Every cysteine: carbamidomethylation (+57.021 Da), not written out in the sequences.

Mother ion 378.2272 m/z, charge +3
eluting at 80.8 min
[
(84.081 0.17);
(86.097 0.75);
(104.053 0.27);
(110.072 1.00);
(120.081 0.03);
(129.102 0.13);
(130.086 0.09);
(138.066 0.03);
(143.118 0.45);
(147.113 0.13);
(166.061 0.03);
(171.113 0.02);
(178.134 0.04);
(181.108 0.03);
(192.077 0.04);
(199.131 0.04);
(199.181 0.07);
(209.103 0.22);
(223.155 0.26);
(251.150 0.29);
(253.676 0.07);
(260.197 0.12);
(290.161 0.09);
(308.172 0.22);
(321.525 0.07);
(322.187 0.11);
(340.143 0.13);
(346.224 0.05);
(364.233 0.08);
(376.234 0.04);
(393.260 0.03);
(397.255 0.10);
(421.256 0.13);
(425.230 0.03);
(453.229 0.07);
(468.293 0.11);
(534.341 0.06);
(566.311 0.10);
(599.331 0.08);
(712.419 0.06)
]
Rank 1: GIHLLMAHIK
Assignment confidence: very high
Mods: none
Molecular formula: C52H89N15O11S
Calculated mass: 1131.6587 Da
Mass error: +1.0 ppm
Share of listed intensity explained: 91%
Precursor neutral mass: 1131.660 Da
What each peak is: 147.113 y1, 260.197 y2, 397.255 y3, 199.131 y3++, 468.293 y4, 599.331 y5, 712.419 y6, 321.525 y8+++, 171.113 b2, 308.172 b3, 421.256 b4, 534.341 b5, 129.102 y1-H2O, 130.086 y1-NH3, 290.161 b3-H2O, 143.118 a2, 393.260 a4, 181.108 int. AH-CO, 209.103 int. AH, 223.155 int. IH-CO, 251.150 int. IH, 322.187 int. AHI, 340.143 int. MAH, 364.233 int. IHL, 453.229 int. LMAH, 84.081 imm. K-NH3, 86.097 imm. L/I, 104.053 imm. M, 110.072 imm. H

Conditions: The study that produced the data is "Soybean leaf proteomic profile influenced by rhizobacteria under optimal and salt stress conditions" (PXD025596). This sample is of Glycine max origin. Soybean seeds were inoculated with the rhizobacteria Rhizobium sp. SL42, Hydrogenophaga sp. SL48, or both, with or without Bradyrhizobium japonicum, and grown under optimal or 150 mM NaCl conditions. Leaf proteomes were compared between inoculated and control plants to study growth promotion and salt stress responses. Conditions of this sample: material: leaf; setting: growth chamber, vermiculite; time: 28 days after planting. Digestion: trypsin. The peptides were measured on Q Exactive HF.